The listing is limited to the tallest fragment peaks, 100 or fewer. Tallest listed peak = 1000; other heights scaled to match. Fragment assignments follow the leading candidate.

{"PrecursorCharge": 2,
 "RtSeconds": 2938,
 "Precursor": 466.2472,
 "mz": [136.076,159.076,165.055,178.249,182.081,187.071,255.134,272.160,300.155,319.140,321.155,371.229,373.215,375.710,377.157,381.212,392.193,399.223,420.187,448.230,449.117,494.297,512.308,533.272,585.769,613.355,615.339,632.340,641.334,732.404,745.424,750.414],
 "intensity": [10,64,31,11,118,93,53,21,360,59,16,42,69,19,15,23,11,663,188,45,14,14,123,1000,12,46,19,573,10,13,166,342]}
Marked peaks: imm Y = 136.076; a(2) = 159.076; y(1) = 182.081; b(2) = 187.071; a(3) = 272.160; b(3) = 300.155; y(2) = 319.140; a(4) = 371.229; y(6)^2 = 373.215; b(7)^2 = 375.710; b(4)-H2O = 381.212; b(4) = 399.223; y(3) = 420.187; b(5)-H2O = 494.297; b(5) = 512.308; y(4) = 533.272; b(6) = 613.355; y(5) = 632.340; b(7)-H2O = 732.404; y(6) = 745.424; b(7) = 750.414
Best hit: DALVITHY, probability 0.99
PTMs: none
Molecular formula: C43H66N10O13
Theoretical neutral mass: 930.4811 Da
Mass error: -1.3 ppm
Cleavages seen: 6 of 7
From protein: Zinc finger protein ZPR1 (ZPR1, O75312)
Position in protein: 215-222
Precursor neutral mass: 930.480 Da
Order taken from the database: D1-A2

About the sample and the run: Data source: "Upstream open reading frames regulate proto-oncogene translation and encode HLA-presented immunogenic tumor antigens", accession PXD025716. The sample derives from Homo sapiens. HLA class I immunoaffinity purification with pan-HLA antibody W6/32 from CD34-enriched progenitor cells; peptides separated on 25 cm PepMap nano-LC column, 90 min gradient, Orbitrap Fusion Lumos, data-dependent top-speed CID, m/z 400–650. Recorded for this sample: material: CD34-enriched hematopoietic progenitor cells from mobilized blood; clinical group: benign (no hematological malignancy); extract: HLA class I peptides (W6/32 immunoaffinity); method: nano-LC-MS/MS, Orbitrap Fusion Lumos, CID, positive. The peptides were analyzed without enzymatic digestion. Fragmentation was done with CID.